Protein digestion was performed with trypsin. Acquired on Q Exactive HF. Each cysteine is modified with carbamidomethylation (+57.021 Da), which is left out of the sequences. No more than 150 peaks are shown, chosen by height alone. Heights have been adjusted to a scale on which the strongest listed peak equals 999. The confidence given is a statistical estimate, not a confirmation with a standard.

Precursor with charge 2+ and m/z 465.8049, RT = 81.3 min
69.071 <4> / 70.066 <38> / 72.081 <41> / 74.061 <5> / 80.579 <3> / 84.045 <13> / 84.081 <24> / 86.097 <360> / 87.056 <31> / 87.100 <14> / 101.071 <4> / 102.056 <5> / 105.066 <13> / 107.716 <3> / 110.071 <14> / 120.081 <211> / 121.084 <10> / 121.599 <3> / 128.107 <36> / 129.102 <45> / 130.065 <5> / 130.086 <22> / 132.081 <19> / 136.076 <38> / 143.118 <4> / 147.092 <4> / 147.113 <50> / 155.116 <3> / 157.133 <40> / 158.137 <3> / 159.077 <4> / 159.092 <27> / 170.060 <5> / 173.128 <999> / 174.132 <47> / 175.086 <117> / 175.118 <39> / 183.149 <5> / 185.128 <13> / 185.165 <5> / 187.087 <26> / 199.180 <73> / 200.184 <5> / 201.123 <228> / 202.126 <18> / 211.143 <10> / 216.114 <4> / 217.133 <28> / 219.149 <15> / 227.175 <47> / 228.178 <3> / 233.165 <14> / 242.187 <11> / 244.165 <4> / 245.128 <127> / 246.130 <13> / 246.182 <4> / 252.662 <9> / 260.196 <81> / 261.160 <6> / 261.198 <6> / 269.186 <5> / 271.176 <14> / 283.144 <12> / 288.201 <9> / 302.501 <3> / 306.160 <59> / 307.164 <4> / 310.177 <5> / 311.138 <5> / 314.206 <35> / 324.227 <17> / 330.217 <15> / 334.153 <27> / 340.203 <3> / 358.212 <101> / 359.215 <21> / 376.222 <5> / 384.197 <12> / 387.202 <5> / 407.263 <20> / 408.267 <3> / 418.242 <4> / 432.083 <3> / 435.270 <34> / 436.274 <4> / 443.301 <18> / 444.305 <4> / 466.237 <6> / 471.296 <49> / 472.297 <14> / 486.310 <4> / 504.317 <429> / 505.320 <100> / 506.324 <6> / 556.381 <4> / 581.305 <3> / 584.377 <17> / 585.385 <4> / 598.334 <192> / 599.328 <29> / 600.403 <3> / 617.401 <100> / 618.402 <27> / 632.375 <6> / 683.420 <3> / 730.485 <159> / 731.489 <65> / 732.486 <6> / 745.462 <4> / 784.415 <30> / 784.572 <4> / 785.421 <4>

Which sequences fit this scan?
{"SIILPFIK": 0.99}

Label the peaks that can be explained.
immonium P = 70.066, immonium K-NH3 = 84.081, immonium L/I = 86.097, immonium L/I iso1 = 87.100, immonium F = 120.081, immonium F iso1 = 121.084, y1-H2O = 129.102, y1-NH3 = 130.086, y1 = 147.113, a2 = 173.128, a2 iso1 = 174.132, LP-CO internal = 183.149, II-CO internal = 199.180, II-CO internal iso1 = 200.184, b2 = 201.123, b2 iso1 = 202.126, LP internal = 211.143, PF-CO internal = 217.133, II internal = 227.175, II internal iso1 = 228.178, FI-CO internal = 233.165, y2-H2O = 242.187, PF internal = 245.128, PF internal iso1 = 246.130, y4++ = 252.662, y2 = 260.196, FI internal = 261.160, y2 iso1 = 261.198, b3 = 314.206, ILP internal = 324.227, LPF internal = 358.212, LPF internal iso1 = 359.215, y3 = 407.263, y3 iso1 = 408.267, ILPF internal = 471.296, ILPF internal iso1 = 472.297, y4-H2O = 486.310, y4 = 504.317, y4 iso1 = 505.320, y4 iso2 = 506.324, y5 = 617.401, y5 iso1 = 618.402, y6 = 730.485, y6 iso1 = 731.489, y6 iso2 = 732.486

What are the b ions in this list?
b2 and b3.

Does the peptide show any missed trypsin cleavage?
None present.

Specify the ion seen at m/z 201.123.
m/z 201.123 is labelled b2, which refers to the first 2 residues (SI), charge 1+.